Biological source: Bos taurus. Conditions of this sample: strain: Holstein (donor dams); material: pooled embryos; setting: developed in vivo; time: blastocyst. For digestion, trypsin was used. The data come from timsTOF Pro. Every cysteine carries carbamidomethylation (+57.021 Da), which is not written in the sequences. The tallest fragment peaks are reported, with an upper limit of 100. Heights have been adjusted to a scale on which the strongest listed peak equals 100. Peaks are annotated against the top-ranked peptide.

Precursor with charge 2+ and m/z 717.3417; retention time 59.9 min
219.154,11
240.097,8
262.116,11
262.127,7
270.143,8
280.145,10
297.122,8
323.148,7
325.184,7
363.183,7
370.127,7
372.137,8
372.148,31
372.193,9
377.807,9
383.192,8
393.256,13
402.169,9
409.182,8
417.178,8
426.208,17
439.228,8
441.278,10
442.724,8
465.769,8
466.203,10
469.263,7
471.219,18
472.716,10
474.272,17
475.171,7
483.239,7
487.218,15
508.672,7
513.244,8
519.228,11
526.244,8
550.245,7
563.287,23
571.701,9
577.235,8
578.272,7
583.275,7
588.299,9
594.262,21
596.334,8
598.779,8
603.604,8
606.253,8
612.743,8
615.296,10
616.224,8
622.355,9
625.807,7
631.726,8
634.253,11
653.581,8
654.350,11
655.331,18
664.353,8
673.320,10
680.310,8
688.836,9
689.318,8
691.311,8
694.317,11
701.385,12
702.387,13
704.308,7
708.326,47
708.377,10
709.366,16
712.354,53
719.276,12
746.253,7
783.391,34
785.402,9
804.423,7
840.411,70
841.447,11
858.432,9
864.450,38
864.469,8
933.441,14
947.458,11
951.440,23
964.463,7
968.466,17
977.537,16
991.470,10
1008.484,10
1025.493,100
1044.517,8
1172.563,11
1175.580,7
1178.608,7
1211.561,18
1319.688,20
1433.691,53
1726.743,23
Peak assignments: 262.116 = b3 | 372.148 = y3 | 383.192 = y8-H2O++ | 409.182 = b4 | 466.203 = b5 | 471.219 = y4 | 513.244 = y11++ | 577.235 = b6-NH3 | 578.272 = y12-NH3++ | 594.262 = b6 | 615.296 = y13++ | 634.253 = b7-NH3 | 655.331 = y6 | 680.310 = y14-NH3++ | 688.836 = y14++ | 704.308 = b8-H2O | 708.326 = parent-H2O++ | 712.354 = y7 | 783.391 = y8 | 840.411 = y9 | 951.440 = y10-NH3 | 968.466 = y10 | 1025.493 = y11 | 1044.517 = b12-H2O | 1172.563 = y12 | 1211.561 = y13-H2O
Sequence: GFGFGQGAGALVHSE [almost certain, 99%]
Mods: none | Precursor error: -3.3 ppm | Share of listed intensity explained: 42% | Cleavages seen: 11 of 14 | Protein's organism: Bos taurus